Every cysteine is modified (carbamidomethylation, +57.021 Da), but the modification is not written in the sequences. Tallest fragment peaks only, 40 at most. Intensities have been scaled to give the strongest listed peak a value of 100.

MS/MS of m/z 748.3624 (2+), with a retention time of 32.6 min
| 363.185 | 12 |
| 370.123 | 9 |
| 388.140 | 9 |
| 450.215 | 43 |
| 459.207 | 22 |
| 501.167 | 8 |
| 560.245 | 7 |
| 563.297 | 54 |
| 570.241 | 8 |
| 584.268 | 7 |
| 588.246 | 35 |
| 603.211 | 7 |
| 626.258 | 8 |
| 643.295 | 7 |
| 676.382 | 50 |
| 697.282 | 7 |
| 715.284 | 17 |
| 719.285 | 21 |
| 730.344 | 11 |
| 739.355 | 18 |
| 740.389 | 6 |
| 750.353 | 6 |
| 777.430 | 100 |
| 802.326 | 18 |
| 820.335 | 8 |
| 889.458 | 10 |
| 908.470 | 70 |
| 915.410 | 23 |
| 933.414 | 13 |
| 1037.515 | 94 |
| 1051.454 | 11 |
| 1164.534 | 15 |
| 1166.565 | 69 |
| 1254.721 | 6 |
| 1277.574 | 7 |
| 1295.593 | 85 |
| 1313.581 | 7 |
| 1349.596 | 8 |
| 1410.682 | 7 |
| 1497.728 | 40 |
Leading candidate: SLEEEMTILSDTK, probability 99%
Formula: C62H106N14O26S
Calculated monoisotopic mass: 1494.7123 Da
Precursor mass error: -1.4 ppm
Matched intensity: 79%
Source protein: GB1/RHD3-type G domain-containing protein (SEY1, A0A9W4U740)
Protein positions: 724-736
Organism: Periconia digitata
Measured neutral mass: 1494.710 Da
Fragment annotation: y3 363.185, y4 450.215, b4 459.207, y5 563.297, b5-H2O 570.241, b5 588.246, y6 676.382, b6 719.285, parent-H2O^2 739.355, y7 777.430, b7-H2O 802.326, b7 820.335, y8 908.470, b8-H2O 915.410, b8 933.414, y9 1037.515, y10 1166.565, y11-H2O 1277.574, y11 1295.593, b12 1349.596

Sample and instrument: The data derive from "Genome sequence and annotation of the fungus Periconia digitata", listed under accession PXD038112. The sample was taken from Periconia digitata. Sample conditions: strain: Y3 (CNCM I-4278); material: mycelium. Peptides were produced with trypsin as the protease. The mass spectrometer used for acquisition was timsTOF Pro.